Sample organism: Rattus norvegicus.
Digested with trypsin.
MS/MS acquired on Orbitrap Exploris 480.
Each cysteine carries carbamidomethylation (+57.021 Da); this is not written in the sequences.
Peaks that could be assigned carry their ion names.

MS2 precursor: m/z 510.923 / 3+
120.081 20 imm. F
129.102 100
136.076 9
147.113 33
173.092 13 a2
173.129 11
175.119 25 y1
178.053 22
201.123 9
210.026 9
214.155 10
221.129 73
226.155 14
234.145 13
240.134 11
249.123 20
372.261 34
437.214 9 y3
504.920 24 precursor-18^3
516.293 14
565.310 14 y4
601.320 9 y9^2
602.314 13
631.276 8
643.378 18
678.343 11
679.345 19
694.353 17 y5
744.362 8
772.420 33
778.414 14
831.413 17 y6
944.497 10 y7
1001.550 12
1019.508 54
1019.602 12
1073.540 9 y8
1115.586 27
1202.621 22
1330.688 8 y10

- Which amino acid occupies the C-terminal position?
  The residue is arginine (R).

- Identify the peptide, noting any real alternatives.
  EAEKELHEKFDR (0.99)

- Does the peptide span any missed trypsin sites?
  The chain stayed uncut after K4 and K9, which makes 2.

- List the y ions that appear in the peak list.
  y1, y3, y4, y5, y6, y7, y8, y9 and y10.

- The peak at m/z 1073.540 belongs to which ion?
  m/z 1073.540 is labelled y8, which refers to the last 8 residues (ELHEKFDR), charge 1+.